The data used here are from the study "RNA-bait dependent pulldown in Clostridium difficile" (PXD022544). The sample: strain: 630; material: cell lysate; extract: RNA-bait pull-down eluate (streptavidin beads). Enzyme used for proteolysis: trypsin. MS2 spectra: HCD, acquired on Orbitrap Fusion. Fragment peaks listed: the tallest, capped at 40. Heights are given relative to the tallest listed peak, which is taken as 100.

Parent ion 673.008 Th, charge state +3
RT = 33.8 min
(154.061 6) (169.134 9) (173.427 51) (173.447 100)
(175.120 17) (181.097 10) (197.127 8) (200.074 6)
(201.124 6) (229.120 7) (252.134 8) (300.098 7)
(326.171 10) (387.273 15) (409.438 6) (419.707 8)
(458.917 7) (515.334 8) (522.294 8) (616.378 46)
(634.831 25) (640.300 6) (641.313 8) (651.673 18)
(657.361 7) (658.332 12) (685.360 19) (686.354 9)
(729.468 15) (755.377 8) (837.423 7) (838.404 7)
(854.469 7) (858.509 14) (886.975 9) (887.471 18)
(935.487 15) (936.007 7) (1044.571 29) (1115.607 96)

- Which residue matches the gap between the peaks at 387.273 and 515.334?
  The distance between the peaks is 128.061, which fits the residue mass of glutamine (Q), 128.059.

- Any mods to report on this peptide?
  Yes. To be listed: oxidation on M1 and oxidation on H7.

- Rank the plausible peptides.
  1. M(ox)PVELYH(ox)AGEEITQLVR: probable, 85%

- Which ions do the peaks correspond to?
  PV-CO internal at 169.13, y1 at 175.12, b2-CH4SO at 181.10, PV internal at 197.13, VE-CO internal at 201.12, VE internal at 229.12, PVE internal at 326.17, y3 at 387.27, y4 at 515.33, b5-CH4SO at 522.29, y5 at 616.38, y11 2+ at 634.83, prec-CH4SO 3+ at 651.67, b6-CH4SO at 685.36, y6 at 729.47, PVELYH(ox) internal at 755.38, y14 2+ at 837.42, y7 at 858.51, y15 2+ at 886.98, y15 2+ 13C at 887.47, y16 2+ at 935.49, y9 at 1044.57, y10 at 1115.61